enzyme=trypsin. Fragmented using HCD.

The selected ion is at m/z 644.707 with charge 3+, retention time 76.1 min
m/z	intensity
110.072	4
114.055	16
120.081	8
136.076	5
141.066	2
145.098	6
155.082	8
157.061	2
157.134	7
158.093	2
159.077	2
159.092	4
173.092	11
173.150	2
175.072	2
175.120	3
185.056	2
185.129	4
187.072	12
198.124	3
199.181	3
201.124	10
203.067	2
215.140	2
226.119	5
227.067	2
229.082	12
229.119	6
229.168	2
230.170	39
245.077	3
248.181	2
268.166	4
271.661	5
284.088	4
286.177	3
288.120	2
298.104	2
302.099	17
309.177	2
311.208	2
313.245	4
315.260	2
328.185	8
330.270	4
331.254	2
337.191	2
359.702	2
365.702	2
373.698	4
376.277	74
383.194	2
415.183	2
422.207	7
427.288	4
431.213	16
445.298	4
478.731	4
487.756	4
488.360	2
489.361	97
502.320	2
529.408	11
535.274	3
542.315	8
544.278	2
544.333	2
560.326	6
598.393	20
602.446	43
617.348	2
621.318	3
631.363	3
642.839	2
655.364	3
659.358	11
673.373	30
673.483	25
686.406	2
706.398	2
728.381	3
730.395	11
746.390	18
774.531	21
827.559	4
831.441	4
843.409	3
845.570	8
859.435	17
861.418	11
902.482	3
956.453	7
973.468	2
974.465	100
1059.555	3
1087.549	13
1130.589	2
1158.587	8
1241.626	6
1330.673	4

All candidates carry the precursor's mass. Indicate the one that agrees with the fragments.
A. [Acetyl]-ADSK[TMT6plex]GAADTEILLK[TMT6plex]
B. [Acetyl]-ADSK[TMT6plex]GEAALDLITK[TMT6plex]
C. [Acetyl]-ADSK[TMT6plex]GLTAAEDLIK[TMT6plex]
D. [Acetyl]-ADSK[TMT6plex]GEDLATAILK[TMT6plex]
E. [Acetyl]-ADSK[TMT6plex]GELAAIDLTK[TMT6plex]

[Acetyl]-ADSK[TMT6plex]GEDLATAILK[TMT6plex], candidate D.

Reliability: very high
Identified fragments: y(1) 376.277; y(2) 489.361; y(3) 602.446; y(4) 673.483; y(5) 774.531; y(6) 845.570; b(1) 114.055; b(2) 229.082; b(4) 673.373; b(4)(2+) 337.191; b(5) 730.395; b(5)(2+) 365.702; b(6) 859.435; b(7) 974.465; b(8) 1087.549; b(8)(2+) 544.278; b(9) 1158.587; b(11) 1330.673; y(6)-18 827.559; b(3)-18 298.104; b(4)-18 655.364; b(4)-18(2+) 328.185; b(7)-18 956.453; b(7)-18(2+) 478.731; b(8)-18(2+) 535.274; b(10)-18 1241.626; b(10)-18(2+) 621.318; a(3) 288.120; a(6) 831.441; a(8) 1059.555; a(9) 1130.589; int AT-28 145.098; int AT-18 155.082; int LA-28 157.134; int GE-28 159.077; int AT 173.092; int DS-28 175.072; int DS-18 185.056; int LA 185.129; int GE 187.072; int DL-28 201.124; int DS 203.067; int ED-18 227.067; int DL 229.119; int ED 245.077; int LAT-18 268.166; int GED-18 284.088; int LAT 286.177; int GED 302.099; int GEDL 415.183; int SK[TMT6plex]-18 427.288; int SK[TMT6plex] 445.298; int SK[TMT6plex]G 502.320; int DSK[TMT6plex]-18 542.315; int K[TMT6plex]GE 544.333; int DSK[TMT6plex] 560.326; int DSK[TMT6plex]G 617.348; int SK[TMT6plex]GE 631.363; int K[TMT6plex]GED 659.358; intact tag 230.170